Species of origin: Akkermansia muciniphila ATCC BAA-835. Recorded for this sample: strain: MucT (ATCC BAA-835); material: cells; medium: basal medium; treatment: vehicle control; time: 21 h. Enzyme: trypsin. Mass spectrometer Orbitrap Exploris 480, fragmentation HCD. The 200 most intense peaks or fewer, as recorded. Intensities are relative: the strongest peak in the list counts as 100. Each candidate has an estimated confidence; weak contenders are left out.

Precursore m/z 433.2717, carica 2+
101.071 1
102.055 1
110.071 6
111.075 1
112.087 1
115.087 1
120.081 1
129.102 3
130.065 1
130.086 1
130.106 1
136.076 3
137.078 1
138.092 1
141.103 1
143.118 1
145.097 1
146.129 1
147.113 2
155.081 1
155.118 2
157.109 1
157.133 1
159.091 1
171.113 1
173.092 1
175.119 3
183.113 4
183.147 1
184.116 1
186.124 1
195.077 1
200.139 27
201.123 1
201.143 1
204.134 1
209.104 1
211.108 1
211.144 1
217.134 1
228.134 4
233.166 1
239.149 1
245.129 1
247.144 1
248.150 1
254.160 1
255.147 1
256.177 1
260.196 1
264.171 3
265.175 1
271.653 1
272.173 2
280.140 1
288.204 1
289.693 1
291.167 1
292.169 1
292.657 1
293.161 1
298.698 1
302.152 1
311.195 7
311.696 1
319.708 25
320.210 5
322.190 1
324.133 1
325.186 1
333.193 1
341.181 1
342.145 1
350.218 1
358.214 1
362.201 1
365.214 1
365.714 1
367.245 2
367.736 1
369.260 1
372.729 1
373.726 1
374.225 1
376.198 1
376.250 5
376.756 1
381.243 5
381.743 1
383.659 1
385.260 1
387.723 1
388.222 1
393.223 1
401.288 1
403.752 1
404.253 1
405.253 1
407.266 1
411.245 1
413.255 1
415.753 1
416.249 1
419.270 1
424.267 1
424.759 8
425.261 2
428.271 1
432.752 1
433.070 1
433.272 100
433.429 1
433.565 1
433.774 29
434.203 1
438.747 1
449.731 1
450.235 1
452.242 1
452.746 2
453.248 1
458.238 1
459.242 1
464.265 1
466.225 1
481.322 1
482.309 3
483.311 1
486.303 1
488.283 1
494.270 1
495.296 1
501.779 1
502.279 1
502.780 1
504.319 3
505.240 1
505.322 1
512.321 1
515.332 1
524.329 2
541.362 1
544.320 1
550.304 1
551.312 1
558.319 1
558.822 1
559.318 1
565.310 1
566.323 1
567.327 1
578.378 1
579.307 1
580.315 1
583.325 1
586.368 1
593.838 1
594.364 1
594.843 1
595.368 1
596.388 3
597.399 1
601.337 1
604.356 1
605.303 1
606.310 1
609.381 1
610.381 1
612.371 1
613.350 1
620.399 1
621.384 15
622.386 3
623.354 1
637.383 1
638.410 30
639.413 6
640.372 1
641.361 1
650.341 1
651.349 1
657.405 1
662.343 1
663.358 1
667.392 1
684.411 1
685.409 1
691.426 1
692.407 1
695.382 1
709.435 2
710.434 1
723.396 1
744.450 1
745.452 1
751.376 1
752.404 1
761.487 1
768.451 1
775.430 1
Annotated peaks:
y1+ +R 175.119
y2+ +P 272.173
y3+ +R 428.271
y4+ +I 541.362
y5+ +P 638.410
y5++ 319.708
y6++ +L 376.250
b2+ +NL 228.134
b3+ +P 325.186
b6+ +IRP 691.426
y1-H2O+ 157.109
y2-H2O+ 254.160
y2-NH3+ 255.147
y3-NH3+ 411.245
y4-NH3+ 524.329
y5-NH3+ 621.384
y5-NH3++ 311.195
y6-NH3++ 367.736
b2-NH3+ 211.108
a2+ 200.139
p-H2O++ 424.267
p-NH3++ 424.759
p++ 433.272
int LP 211.144
int PIR 367.245
imm R-NH3 112.087
a2+ 13C 201.143
y5-NH3++ 13C 311.696
y5++ 13C 320.210
p-NH3++ 13C 425.261
p++ 13C 433.774
y5-NH3+ 13C 622.386
y5+ 13C 639.413
Best hit: NLPIRPR (confidence 99%)
Modified residues: none
Chemical formula: C38H68N14O9
Theoretical neutral mass: 864.5294 Da
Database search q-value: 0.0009
Order taken from the database: none